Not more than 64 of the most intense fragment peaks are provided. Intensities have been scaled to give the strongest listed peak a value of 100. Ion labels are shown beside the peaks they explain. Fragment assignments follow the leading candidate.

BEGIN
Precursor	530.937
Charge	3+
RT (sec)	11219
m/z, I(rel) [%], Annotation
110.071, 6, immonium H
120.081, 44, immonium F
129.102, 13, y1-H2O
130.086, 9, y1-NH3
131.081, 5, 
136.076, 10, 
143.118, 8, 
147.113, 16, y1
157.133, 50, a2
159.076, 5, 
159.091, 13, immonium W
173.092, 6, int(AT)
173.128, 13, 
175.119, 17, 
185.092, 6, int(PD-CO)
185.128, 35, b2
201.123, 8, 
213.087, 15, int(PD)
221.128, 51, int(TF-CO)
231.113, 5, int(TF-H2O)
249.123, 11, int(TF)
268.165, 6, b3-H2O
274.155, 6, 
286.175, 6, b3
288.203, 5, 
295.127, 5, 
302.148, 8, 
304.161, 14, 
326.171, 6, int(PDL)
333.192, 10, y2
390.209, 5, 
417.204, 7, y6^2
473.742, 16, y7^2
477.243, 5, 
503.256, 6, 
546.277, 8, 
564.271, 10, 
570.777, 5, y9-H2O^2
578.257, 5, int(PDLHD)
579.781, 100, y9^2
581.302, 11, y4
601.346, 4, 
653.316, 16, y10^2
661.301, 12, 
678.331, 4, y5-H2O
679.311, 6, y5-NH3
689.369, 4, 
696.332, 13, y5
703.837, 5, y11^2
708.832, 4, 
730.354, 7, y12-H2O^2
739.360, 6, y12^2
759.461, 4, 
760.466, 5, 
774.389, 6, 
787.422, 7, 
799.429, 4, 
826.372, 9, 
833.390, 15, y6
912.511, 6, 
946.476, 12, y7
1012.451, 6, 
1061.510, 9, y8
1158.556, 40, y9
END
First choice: LATFPDLHDTFWK
Certainty: 99%
Modifications: none | Precursor neutral mass: 1589.789 Da | Cleavage: one end was not made by the enzyme | Stretches of unproven order: T10-F11

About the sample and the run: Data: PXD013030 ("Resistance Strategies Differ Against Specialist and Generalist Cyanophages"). The sample: organism: Synechococcus; treatment: uninfected. Digested with trypsin. Run on Q Exactive, fragmented with HCD.